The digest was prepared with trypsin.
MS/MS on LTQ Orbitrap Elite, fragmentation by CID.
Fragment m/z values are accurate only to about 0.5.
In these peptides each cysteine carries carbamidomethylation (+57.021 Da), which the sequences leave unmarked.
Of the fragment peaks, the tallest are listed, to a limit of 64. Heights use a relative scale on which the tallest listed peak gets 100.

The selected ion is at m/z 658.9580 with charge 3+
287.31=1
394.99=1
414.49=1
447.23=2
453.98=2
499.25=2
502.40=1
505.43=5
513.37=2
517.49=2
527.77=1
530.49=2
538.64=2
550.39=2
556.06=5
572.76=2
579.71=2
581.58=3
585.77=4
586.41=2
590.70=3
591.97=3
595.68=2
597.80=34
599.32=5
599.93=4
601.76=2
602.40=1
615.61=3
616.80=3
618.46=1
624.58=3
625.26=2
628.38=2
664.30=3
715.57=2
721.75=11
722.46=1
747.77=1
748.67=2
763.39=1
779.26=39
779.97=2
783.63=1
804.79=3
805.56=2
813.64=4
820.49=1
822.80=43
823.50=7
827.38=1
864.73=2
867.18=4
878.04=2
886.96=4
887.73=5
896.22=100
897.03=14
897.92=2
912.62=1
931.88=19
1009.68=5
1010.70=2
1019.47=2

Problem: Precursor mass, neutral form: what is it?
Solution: 1973.852 Da, i.e. (m/z − 1.00728) × 3.

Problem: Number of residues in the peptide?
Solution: Residues: 18.

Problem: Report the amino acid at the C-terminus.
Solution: Lysine, i.e. K.

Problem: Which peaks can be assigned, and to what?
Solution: 505.43 [y9^2+], 556.06 [y10^2+], 599.32 [y11^2+], 721.75 [y13^2+], 779.26 [y14^2+], 896.22 [y16^2+], 597.80 [y16^3+], 931.88 [y17^2+], 822.80 [y15^2+ or b15^2+]

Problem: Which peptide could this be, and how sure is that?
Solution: LAFSDDESTPEEHQGQGK
Reliability: secure

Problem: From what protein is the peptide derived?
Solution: LP18708p (nocte, Q9W2U7), residues 579 to 596.